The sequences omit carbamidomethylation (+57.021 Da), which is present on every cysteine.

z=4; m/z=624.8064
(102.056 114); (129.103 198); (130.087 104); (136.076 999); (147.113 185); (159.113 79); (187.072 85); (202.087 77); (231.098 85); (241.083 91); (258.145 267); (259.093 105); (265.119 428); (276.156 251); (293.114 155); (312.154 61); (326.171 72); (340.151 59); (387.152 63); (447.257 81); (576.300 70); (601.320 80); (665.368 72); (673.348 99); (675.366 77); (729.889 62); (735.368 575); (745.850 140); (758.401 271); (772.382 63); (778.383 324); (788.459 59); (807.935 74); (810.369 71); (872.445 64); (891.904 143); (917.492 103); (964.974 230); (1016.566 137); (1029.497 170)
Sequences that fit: {"YEADMCVRRFPLEDIPLDEK": 0.90}
Monoisotopic mass: 2495.1825 Da | Share of listed intensity explained: 64% | Bonds covered: 7 of 19 | Measured neutral mass: 2495.196 Da
Identified fragments:
- 147.11: y1
- 276.16: y2
- 601.32: y5
- 673.35: y16+++
- 735.37: y18+++
- 778.38: y19+++
- 293.11: b2
- 891.90: b14++
- 129.10: y1-H2O
- 130.09: y1-NH3
- 258.15: y2-H2O
- 576.30: y10-NH3++
- 265.12: a2
- 187.07: internal-AD
- 326.17: internal-DIP
- 102.06: imm E
- 136.08: imm Y

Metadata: Species sampled: Homo sapiens. Sample conditions: material: colorectal tissue, microdissected cells (FFPE); clinical group: adenoma. The protease used was trypsin. MS2 fragmentation method: HCD.